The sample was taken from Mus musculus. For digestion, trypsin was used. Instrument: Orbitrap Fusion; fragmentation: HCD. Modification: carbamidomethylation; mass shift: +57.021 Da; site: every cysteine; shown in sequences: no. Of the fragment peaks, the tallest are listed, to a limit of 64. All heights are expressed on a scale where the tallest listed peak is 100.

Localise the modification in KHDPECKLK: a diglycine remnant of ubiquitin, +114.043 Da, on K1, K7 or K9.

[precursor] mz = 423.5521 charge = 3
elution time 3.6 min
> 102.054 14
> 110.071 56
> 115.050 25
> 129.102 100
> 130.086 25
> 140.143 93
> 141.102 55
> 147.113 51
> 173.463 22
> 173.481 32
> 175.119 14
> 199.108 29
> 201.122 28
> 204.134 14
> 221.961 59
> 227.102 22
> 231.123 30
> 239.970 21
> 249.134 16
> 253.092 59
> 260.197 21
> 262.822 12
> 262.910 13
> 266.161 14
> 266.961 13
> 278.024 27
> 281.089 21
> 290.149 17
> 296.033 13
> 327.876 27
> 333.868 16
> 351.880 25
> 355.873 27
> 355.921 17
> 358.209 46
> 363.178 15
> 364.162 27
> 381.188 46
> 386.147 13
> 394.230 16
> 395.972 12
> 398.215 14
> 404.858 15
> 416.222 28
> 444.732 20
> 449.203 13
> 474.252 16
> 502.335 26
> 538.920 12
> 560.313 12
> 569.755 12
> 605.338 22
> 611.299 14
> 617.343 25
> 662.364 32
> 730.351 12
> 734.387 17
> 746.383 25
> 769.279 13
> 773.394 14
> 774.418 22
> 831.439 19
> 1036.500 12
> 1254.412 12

The peptide is KHDPECK(gg)LK, with the modification on K7. K7 fits y1 at 147.113 and y2 at 260.197; the alternative, K9, fails to. Looking at b3 at 381.188, y3 at 502.335 and y4 at 662.364, the match is with K7, not with K1.

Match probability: 99%
Ions assigned: 147.113 -> y1 +K, 260.197 -> y2 +L, 502.335 -> y3 +K(gg), 662.364 -> y4 +C, 444.732 -> y6 2+ +PE, 266.161 -> b2 +KH, 381.188 -> b3 +D, 129.102 -> y1-H2O, 130.086 -> y1-NH3, 773.394 -> y5-H2O, 249.134 -> b2-NH3, 363.178 -> b3-H2O, 364.162 -> b3-NH3, 102.054 -> imm. E, 110.071 -> imm. H